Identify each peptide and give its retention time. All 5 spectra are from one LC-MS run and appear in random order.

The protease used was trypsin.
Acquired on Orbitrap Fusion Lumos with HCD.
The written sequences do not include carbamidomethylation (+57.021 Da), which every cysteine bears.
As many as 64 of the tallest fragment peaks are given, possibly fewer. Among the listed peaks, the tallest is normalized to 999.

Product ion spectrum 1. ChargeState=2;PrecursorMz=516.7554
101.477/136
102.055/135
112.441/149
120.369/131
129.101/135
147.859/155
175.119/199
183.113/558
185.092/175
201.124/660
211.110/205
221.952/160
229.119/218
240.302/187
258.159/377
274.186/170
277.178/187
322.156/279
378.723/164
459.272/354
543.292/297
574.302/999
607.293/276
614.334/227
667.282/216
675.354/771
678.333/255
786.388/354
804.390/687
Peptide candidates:
- EVETN(+0.98)GQVR	99%
Peaks accounted for: 102.055 [a1] | 175.119 [y1] | 201.124 [a2] | 211.110 [b2-H2O] | 229.119 [b2] | 274.186 [y2] | 459.272 [y4] | 574.302 [y5] | 675.354 [y6] | 786.388 [y7-H2O] | 804.390 [y7]
RT: 18.2 min

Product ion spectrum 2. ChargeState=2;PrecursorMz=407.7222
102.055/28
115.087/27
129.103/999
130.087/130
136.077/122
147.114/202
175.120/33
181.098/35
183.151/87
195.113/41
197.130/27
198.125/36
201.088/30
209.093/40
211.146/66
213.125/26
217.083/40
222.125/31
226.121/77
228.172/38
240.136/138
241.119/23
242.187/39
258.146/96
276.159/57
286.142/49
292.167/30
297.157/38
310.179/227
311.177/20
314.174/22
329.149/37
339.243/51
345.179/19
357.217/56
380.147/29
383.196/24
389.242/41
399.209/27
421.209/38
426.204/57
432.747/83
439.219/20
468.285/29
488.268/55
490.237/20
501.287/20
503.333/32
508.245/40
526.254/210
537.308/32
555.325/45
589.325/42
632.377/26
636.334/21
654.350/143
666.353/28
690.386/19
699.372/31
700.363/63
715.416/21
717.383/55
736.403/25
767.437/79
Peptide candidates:
- PQAEIEK	99%
Peaks accounted for: 102.055 [imm(E)] | 129.103 [y1-H2O] | 130.087 [y1-NH3] | 147.114 [y1] | 198.125 [a2] | 209.093 [b2-NH3] | 226.121 [b2] | 258.146 [y2-H2O] | 276.159 [y2] | 297.157 [b3] | 314.174 [AEI internal] | 329.149 [QAE internal] | 389.242 [y3] | 399.209 [precursor-NH3++] | 426.204 [b4] | 589.325 [y5] | 699.372 [y6-H2O] | 700.363 [y6-NH3] | 717.383 [y6]
RT: 16.9 min

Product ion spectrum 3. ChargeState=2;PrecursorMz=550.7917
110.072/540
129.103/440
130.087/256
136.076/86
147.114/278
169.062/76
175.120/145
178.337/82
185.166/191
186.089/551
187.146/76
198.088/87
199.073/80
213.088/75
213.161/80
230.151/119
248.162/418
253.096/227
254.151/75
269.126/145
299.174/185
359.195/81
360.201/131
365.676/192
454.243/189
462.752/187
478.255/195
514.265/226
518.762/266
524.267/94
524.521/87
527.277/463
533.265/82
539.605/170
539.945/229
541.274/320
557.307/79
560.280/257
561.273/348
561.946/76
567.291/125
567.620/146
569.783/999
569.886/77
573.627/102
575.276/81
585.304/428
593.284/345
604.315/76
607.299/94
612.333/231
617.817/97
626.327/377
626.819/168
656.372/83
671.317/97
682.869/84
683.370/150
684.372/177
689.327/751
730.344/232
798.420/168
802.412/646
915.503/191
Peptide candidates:
- ANILEAQ(+0.98)GQR	95%
Peaks accounted for: 169.062 [b2-NH3] | 175.120 [y1] | 186.089 [b2] | 299.174 [b3] | 360.201 [y3] | 524.267 [b5-NH3] | 560.280 [y5] | 612.333 [b6] | 671.317 [y6-H2O] | 689.327 [y6] | 798.420 [b8] | 802.412 [y7] | 915.503 [y8]
RT: 41.4 min

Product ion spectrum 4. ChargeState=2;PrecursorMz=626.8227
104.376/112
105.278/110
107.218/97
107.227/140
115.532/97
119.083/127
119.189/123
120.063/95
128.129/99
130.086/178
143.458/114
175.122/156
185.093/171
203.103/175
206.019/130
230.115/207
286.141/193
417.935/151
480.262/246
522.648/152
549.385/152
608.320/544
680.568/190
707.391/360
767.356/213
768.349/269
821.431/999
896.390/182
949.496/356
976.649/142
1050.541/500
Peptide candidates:
- TTTQNVQAYAR	99%
Peaks accounted for: 175.122 [y1] | 185.093 [b2-H2O] | 203.103 [b2] | 230.115 [TQ internal] | 286.141 [b3-H2O] | 480.262 [y4] | 608.320 [y5] | 707.391 [y6] | 821.431 [y7] | 949.496 [y8] | 1050.541 [y9]
RT: 31.0 min

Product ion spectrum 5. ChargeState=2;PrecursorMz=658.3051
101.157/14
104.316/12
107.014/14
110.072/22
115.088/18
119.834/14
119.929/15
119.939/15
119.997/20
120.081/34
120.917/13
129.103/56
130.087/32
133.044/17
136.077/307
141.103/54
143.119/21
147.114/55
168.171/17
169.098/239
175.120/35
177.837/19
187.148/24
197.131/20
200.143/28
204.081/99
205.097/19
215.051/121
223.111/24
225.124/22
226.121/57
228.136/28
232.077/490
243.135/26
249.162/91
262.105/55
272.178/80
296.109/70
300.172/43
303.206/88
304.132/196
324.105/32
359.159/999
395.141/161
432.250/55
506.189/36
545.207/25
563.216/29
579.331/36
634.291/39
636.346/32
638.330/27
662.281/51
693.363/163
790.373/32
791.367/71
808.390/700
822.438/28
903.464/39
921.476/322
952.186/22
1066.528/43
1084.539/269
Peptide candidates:
- ACYIN(+0.98)GGFEGVK	99%
Peaks accounted for: 120.081 [imm(F)] | 129.103 [y1-H2O] | 130.087 [y1-NH3] | 133.044 [imm(C(cam))] | 136.077 [imm(Y)] | 147.114 [y1] | 204.081 [a2] | 205.097 [GF internal] | 232.077 [b2] | 296.109 [CY-CO internal] | 303.206 [y3] | 324.105 [CY internal] | 395.141 [b3] | 432.250 [y4] | 636.346 [y6] | 693.363 [y7] | 790.373 [y8-H2O] | 791.367 [y8-NH3] | 808.390 [y8] | 903.464 [y9-H2O] | 921.476 [y9] | 1066.528 [y10-H2O] | 1084.539 [y10]
RT: 53.3 min